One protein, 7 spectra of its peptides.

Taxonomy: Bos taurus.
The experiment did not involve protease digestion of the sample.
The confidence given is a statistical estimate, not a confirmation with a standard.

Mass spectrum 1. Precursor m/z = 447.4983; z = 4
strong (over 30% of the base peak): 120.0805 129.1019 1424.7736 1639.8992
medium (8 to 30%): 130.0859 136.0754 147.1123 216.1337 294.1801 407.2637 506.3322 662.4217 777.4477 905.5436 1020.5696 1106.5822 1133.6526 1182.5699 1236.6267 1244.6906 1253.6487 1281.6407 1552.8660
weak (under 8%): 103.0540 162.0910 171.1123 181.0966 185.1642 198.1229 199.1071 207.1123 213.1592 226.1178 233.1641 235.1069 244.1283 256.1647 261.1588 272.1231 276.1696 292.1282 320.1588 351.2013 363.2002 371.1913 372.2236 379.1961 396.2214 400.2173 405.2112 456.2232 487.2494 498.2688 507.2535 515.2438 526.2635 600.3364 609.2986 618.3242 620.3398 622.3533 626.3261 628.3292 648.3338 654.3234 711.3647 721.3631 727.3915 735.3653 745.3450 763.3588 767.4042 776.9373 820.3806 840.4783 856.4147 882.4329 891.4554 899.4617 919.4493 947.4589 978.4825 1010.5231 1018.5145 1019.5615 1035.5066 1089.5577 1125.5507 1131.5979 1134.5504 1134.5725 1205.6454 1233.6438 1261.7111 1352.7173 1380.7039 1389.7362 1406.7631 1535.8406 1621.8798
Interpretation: FSKYQLDKDGVVLFK
Est. probability: 0.99
Fragment ions: 120.0805 is imm(F); 129.1019 is y1-H2O; 130.0859 is y1-NH3; 136.0754 is imm(Y); 147.1123 is y1; 185.1642 is internal-VL-CO; 198.1229 is internal-SK-H2O; 207.1123 is a2; 213.1592 is internal-VL; 216.1337 is internal-SK; 233.1641 is internal-LF-CO; 235.1069 is b2; 244.1283 is internal-DK; 256.1647 is internal-GVV; 261.1588 is internal-LF; 272.1231 is internal-DGV; 276.1696 is y2-H2O; 292.1282 is internal-YQ; 294.1801 is y2; 363.2002 is b3; 371.1913 is internal-DGVV; 379.1961 is internal-SKY; 400.2173 is internal-KDGV; 405.2112 is internal-YQL; 407.2637 is y3; 498.2688 is a4; 506.3322 is y4; 507.2535 is internal-SKYQ; 526.2635 is b4; 622.3533 is y11-H2O 2+; 626.3261 is a5; 654.3234 is b5; 662.4217 is y6; 767.4042 is b6; 776.9373 is y13 2+; 777.4477 is y7; 882.4329 is b7; 905.5436 is y8; 1010.5231 is b8; 1020.5696 is y9; 1125.5507 is b9; 1133.6526 is y10; 1182.5699 is b10; 1244.6906 is y11-NH3; 1253.6487 is a11; 1261.7111 is y11; 1281.6407 is b11; 1352.7173 is a12; 1380.7039 is b12; 1406.7631 is y12-H2O; 1424.7736 is y12; 1535.8406 is y13-NH3; 1552.8660 is y13; 1621.8798 is y14-H2O; 1639.8992 is y14

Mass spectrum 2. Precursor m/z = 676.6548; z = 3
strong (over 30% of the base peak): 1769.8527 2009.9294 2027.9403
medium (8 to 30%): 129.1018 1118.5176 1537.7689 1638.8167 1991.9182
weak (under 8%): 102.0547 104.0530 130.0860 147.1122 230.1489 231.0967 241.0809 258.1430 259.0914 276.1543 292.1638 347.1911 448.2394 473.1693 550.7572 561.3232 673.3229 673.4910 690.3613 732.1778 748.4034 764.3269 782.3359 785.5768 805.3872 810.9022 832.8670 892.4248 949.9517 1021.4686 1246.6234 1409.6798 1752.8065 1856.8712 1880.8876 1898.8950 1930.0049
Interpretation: EEMTKYKPESDELTAEK
Est. probability: 0.99
Fragment ions: 102.0547 is a1; 104.0530 is imm(M); 129.1018 is y1-H2O; 130.0860 is y1-NH3; 147.1122 is y1; 231.0967 is a2; 241.0809 is b2-H2O; 258.1430 is y2-H2O; 259.0914 is b2; 276.1543 is y2; 347.1911 is y3; 448.2394 is y4; 473.1693 is b4-H2O; 550.7572 is y10-H2O 2+; 561.3232 is y5; 690.3613 is y6; 764.3269 is b6-H2O; 782.3359 is b6; 805.3872 is y7; 810.9022 is y14-H2O 2+; 832.8670 is b14-NH3 2+; 892.4248 is y8; 949.9517 is y16 2+; 1021.4686 is y9; 1118.5176 is y10; 1246.6234 is y11; 1409.6798 is y12; 1537.7689 is y13; 1638.8167 is y14; 1752.8065 is b15; 1769.8527 is y15; 1880.8876 is y16-H2O; 1898.8950 is y16; 2027.9403 is precursor

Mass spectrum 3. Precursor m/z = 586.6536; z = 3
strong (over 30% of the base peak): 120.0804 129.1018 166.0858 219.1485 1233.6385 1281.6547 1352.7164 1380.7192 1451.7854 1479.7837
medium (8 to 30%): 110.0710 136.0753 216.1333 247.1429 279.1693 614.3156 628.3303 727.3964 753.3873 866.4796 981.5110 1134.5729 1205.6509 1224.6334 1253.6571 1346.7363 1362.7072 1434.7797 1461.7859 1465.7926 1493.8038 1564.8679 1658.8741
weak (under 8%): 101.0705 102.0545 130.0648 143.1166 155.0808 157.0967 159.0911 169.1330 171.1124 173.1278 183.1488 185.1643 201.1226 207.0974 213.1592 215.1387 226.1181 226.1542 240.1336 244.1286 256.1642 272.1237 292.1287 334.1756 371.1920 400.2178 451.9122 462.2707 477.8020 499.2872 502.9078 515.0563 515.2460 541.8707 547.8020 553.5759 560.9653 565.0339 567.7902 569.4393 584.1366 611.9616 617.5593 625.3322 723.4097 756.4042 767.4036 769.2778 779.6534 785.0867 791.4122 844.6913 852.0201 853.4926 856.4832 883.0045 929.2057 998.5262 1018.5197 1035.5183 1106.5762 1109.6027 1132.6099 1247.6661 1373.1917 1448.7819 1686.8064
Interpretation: VFSKYQLDKDGVVLF
Est. probability: 0.99
Fragment ions: 101.0705 is imm(Q); 120.0804 is imm(F); 129.1018 is internal-GV-CO; 136.0753 is imm(Y); 157.0967 is internal-GV; 166.0858 is y1; 185.1643 is internal-VL-CO; 213.1592 is internal-VL; 216.1333 is internal-SK; 219.1485 is a2; 244.1286 is internal-DK; 247.1429 is b2; 256.1642 is internal-GVV; 272.1237 is internal-DGV; 279.1693 is y2; 292.1287 is internal-YQ; 334.1756 is b3; 371.1920 is internal-DGVV; 400.2178 is internal-KDGV; 462.2707 is b4; 625.3322 is b5; 753.3873 is b6; 756.4042 is y13 2+; 866.4796 is b7; 981.5110 is b8; 1109.6027 is b9; 1224.6334 is b10; 1253.6571 is a11; 1281.6547 is b11; 1352.7164 is a12; 1362.7072 is b12-H2O; 1380.7192 is b12; 1451.7854 is a13; 1461.7859 is b13-H2O; 1479.7837 is b13; 1493.8038 is y13-H2O; 1658.8741 is y14

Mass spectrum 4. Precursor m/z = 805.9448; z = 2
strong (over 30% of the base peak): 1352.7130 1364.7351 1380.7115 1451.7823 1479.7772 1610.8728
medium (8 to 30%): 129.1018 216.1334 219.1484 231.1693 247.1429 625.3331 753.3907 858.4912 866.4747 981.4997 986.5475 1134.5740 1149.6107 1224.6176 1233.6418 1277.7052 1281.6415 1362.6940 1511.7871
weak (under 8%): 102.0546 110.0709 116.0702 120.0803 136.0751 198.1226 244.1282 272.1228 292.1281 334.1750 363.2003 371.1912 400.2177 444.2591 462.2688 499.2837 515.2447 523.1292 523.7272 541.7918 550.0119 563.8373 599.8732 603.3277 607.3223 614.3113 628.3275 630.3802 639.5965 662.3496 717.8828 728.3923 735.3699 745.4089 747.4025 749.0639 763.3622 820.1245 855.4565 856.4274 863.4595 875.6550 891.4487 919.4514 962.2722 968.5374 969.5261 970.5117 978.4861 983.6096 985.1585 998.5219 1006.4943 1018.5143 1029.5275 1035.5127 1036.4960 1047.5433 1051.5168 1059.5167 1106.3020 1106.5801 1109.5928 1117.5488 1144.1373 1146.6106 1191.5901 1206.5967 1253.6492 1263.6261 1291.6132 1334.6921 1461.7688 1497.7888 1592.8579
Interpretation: VFSKYQLDKDGVVL
Est. probability: 0.99
Fragment ions: 120.0803 is imm(F); 136.0751 is imm(Y); 198.1226 is internal-SK-H2O; 216.1334 is internal-SK; 219.1484 is a2; 231.1693 is y2; 244.1282 is internal-DK; 247.1429 is b2; 272.1228 is internal-DGV; 292.1281 is internal-YQ; 334.1750 is b3; 363.2003 is internal-FSK; 371.1912 is internal-DGVV; 400.2177 is internal-KDGV; 444.2591 is b4-H2O; 462.2688 is b4; 607.3223 is b5-H2O; 625.3331 is b5; 630.3802 is y6; 745.4089 is y7; 747.4025 is y13-H2O 2+; 753.3907 is b6; 858.4912 is y8; 866.4747 is b7; 968.5374 is y9-H2O; 969.5261 is y9-NH3; 981.4997 is b8; 986.5475 is y9; 1109.5928 is b9; 1149.6107 is y10; 1224.6176 is b10; 1253.6492 is a11; 1263.6261 is b11-H2O; 1277.7052 is y11; 1281.6415 is b11; 1352.7130 is a12; 1362.6940 is b12-H2O; 1364.7351 is y12; 1380.7115 is b12; 1451.7823 is a13; 1461.7688 is b13-H2O; 1479.7772 is b13; 1610.8728 is precursor

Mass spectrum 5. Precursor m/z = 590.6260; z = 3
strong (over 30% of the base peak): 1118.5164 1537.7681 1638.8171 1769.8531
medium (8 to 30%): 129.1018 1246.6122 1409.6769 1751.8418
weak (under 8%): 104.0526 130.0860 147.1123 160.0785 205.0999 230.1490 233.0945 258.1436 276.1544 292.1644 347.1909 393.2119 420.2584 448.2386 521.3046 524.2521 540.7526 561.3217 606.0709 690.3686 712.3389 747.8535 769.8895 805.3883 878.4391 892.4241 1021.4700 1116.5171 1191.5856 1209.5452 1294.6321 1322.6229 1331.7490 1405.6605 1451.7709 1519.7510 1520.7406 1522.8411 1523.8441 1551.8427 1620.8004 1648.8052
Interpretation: MTKYKPESDELTAEK
Est. probability: 0.99
Fragment ions: 104.0526 is imm(M); 129.1018 is y1-H2O; 130.0860 is y1-NH3; 147.1123 is y1; 205.0999 is a2; 230.1490 is internal-TK; 233.0945 is b2; 258.1436 is y2-H2O; 276.1544 is y2; 292.1644 is internal-KY; 347.1909 is y3; 393.2119 is internal-TKY; 420.2584 is internal-KYK; 448.2386 is y4; 521.3046 is internal-TKYK; 524.2521 is b4; 540.7526 is b9 2+; 561.3217 is y5; 690.3686 is y6; 712.3389 is b12 2+; 747.8535 is b13 2+; 805.3883 is y7; 878.4391 is b7; 892.4241 is y8; 1021.4700 is y9; 1118.5164 is y10; 1209.5452 is b10; 1246.6122 is y11; 1294.6321 is a11; 1322.6229 is b11; 1405.6605 is b12-H2O; 1409.6769 is y12; 1519.7510 is y13-H2O; 1520.7406 is y13-NH3; 1537.7681 is y13; 1620.8004 is y14-H2O; 1638.8171 is y14; 1769.8531 is precursor

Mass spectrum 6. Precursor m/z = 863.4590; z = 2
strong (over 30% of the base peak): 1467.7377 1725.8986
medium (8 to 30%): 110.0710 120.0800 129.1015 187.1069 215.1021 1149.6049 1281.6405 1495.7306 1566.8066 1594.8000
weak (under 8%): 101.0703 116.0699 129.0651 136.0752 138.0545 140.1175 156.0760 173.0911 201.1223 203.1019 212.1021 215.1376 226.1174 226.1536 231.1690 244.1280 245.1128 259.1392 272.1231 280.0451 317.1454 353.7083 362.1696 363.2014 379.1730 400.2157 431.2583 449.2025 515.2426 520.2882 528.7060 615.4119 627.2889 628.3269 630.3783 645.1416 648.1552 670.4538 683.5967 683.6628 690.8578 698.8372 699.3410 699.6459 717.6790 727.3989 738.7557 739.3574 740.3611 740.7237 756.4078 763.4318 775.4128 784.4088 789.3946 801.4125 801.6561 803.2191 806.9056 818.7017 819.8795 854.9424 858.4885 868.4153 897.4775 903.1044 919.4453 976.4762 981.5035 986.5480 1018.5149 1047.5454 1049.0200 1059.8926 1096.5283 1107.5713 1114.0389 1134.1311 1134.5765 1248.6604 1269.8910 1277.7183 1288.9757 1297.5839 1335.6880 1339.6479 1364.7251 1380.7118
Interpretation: DVFSKYQLDKDGVVL
Est. probability: 0.99
Fragment ions: 101.0703 is imm(Q); 120.0800 is imm(F); 136.0752 is imm(Y); 187.1069 is a2; 215.1021 is b2; 231.1690 is y2; 272.1231 is internal-DGV; 362.1696 is b3; 363.2014 is internal-FSK; 400.2157 is internal-KDGV; 449.2025 is b4; 630.3783 is y6; 698.8372 is b12 2+; 727.3989 is y7-H2O; 739.3574 is b13-H2O 2+; 740.3611 is b6; 756.4078 is y13 2+; 789.3946 is b14-NH3 2+; 854.9424 is precursor-NH3 2+; 858.4885 is y8; 868.4153 is b7; 981.5035 is b8; 986.5480 is y9; 1096.5283 is b9; 1149.6049 is y10; 1277.7183 is y11; 1339.6479 is b11; 1364.7251 is y12; 1467.7377 is a13; 1495.7306 is b13; 1566.8066 is a14; 1594.8000 is b14; 1725.8986 is precursor

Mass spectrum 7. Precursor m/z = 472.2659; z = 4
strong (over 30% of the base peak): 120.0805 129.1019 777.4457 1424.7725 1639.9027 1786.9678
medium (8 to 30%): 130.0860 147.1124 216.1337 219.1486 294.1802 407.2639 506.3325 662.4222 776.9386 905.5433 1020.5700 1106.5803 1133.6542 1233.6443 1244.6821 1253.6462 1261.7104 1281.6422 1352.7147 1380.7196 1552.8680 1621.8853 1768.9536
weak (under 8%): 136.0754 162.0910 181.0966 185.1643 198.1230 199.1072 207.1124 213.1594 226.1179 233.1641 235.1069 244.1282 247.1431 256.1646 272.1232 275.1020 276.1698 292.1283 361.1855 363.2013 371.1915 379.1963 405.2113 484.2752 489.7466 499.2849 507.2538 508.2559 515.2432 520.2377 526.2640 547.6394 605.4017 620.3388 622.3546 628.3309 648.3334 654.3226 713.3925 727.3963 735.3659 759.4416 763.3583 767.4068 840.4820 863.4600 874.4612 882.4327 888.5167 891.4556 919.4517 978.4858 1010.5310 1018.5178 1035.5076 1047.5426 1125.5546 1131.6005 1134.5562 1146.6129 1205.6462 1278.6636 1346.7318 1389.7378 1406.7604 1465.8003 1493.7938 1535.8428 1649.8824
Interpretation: VFSKYQLDKDGVVLFK
Est. probability: 0.99
Fragment ions: 120.0805 is imm(F); 129.1019 is y1-H2O; 130.0860 is y1-NH3; 136.0754 is imm(Y); 147.1124 is y1; 185.1643 is internal-VL-CO; 198.1230 is internal-SK-H2O; 207.1124 is internal-FS-CO; 213.1594 is internal-VL; 216.1337 is internal-SK; 219.1486 is a2; 235.1069 is internal-FS; 244.1282 is internal-DK; 247.1431 is b2; 256.1646 is internal-GVV; 272.1232 is internal-DGV; 276.1698 is y2-H2O; 292.1283 is internal-YQ; 294.1802 is y2; 361.1855 is internal-SKY-H2O; 363.2013 is internal-FSK; 371.1915 is internal-DGVV; 379.1963 is internal-SKY; 405.2113 is internal-YQL; 407.2639 is y3; 506.3325 is y4; 507.2538 is internal-SKYQ; 520.2377 is internal-YQLD; 526.2640 is internal-FSKY; 605.4017 is y5; 622.3546 is y11-H2O 2+; 662.4222 is y6; 759.4416 is y7-H2O; 776.9386 is y13 2+; 777.4457 is y7; 888.5167 is y8-NH3; 905.5433 is y8; 1020.5700 is y9; 1133.6542 is y10; 1244.6821 is y11-NH3; 1253.6462 is a11; 1261.7104 is y11; 1281.6422 is b11; 1352.7147 is a12; 1380.7196 is b12; 1406.7604 is y12-H2O; 1424.7725 is y12; 1535.8428 is y13-NH3; 1552.8680 is y13; 1621.8853 is y14-H2O; 1639.9027 is y14; 1768.9536 is y15-H2O; 1786.9678 is y15

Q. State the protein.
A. Protein disulfide-isomerase (P4HB, P05307).

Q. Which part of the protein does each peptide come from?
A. DVFSKYQLDKDGVVL (193-207), VFSKYQLDKDGVVL (194-207), VFSKYQLDKDGVVLF (194-208), VFSKYQLDKDGVVLFK (194-209), FSKYQLDKDGVVLFK (195-209), EEMTKYKPESDELTAEK (324-340), MTKYKPESDELTAEK (326-340).

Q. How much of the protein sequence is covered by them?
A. 7%, that is 34 of 510 residues.